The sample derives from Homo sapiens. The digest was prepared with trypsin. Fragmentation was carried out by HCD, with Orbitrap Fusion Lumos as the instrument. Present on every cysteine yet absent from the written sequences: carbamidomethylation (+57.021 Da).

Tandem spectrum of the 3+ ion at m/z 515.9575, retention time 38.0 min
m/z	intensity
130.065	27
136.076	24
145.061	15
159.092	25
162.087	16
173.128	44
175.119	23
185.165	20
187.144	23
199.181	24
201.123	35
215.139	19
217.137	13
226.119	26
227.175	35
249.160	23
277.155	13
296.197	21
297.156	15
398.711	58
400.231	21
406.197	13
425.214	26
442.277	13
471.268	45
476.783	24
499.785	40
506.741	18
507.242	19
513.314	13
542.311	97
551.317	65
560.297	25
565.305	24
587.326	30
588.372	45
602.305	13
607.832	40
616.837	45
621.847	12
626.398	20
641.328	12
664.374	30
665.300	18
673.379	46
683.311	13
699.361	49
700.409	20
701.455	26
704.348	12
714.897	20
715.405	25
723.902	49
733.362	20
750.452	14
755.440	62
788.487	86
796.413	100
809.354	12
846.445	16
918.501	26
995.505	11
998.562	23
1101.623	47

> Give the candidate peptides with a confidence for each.
LLVPQAQPPMPAQR
Certainty: near certain
Could also be: n/a

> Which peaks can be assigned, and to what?
796.413: y(7) | 398.711: y(7)++ | 699.361: y(6) | 471.268: y(4) | 227.175: b(2) | 199.181: a(2) | 175.119: y(1) | 750.452: b(7) | 602.305: y(5) | 995.505: y(9)
Likely interfering peptide: IYEILPQR (2+), giving 277.155: b(2) | 400.231: y(3) | 406.197: b(3) | 513.314: y(4) | 626.398: y(5) | 755.440: y(6) | 918.501: y(7)